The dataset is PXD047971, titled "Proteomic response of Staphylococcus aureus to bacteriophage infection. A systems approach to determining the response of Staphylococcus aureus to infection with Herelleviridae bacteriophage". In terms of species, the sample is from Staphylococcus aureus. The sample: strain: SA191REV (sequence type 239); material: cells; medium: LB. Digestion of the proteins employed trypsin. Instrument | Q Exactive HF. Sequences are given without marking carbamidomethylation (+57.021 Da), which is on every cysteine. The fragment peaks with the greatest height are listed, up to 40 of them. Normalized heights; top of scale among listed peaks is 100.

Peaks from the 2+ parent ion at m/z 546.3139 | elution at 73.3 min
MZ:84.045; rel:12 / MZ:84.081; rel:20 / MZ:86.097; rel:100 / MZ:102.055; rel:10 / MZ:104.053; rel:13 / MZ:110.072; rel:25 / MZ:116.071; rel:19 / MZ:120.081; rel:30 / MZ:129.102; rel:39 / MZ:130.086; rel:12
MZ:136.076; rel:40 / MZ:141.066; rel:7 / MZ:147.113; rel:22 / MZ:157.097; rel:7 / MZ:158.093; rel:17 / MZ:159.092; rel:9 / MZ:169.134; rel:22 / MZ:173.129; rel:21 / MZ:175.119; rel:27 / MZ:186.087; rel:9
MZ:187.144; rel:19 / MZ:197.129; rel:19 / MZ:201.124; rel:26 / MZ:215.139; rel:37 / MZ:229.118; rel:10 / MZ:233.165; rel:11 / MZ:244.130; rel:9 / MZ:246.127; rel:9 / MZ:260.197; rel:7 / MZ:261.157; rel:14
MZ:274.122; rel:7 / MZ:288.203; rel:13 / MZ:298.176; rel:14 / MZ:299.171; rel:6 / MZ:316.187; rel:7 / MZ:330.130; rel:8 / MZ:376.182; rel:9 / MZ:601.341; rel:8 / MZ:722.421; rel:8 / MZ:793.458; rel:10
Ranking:
1. NALAAYTVLR - moderate, 65%
Observed mass: 1090.613 Da
Assigned peaks: 86.10 = imm. L/I; 136.08 = imm. Y; 158.09 = a2; 175.12 = y1; 186.09 = b2; 288.20 = y2; 299.17 = b3; 722.42 = y6; 793.46 = y7